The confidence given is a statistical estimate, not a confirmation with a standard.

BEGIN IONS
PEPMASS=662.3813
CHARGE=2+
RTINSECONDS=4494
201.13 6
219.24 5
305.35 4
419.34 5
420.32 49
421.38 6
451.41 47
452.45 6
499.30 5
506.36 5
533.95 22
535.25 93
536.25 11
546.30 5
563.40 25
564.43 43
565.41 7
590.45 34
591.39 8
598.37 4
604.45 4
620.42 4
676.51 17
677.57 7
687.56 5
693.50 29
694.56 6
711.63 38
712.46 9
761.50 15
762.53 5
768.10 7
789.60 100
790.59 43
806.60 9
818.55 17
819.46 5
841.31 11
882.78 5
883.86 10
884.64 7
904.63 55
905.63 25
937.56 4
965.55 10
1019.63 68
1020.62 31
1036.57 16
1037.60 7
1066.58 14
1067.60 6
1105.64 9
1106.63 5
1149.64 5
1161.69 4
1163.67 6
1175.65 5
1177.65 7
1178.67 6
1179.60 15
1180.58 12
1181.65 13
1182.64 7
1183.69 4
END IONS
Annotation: 506.36 (y4), 563.40 (y5), 676.51 (y6), 789.60 (y7), 904.63 (y8), 420.32 (b1), 535.25 (b2), 761.50 (b4), 818.55 (b5), 965.55 (b6), 1036.57 (b7), 1149.64 (b8), 546.30 (y5-NH3), 620.42 (a3), 937.56 (a6), 421.38 (b1 13C), 536.25 (b2 13C), 677.57 (y6 13C), 762.53 (b4 13C), 790.59 (y7 13C), 819.46 (b5 13C), 905.63 (y8 13C), 1037.60 (b7 13C)
Sequence: [+304.2054]-DDLLGFALR (0.99)
Modifications: an iTRAQ 8-plex tag on the N-terminus
Error: -1.6 ppm
Matched intensity: 49%
Bond coverage: 8 of 8
Order not shown by the fragments: none

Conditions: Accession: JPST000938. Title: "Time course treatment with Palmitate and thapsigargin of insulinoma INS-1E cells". The sample originates from Rattus rattus. Recorded for this sample: material: INS-1E insulinoma cells; strain: INS-1E. The peptides result from digestion with trypsin. Instrument: LTQ Orbitrap Velos; fragmentation: CID. Low-resolution MS/MS; allow 0.5 m/z on fragment masses.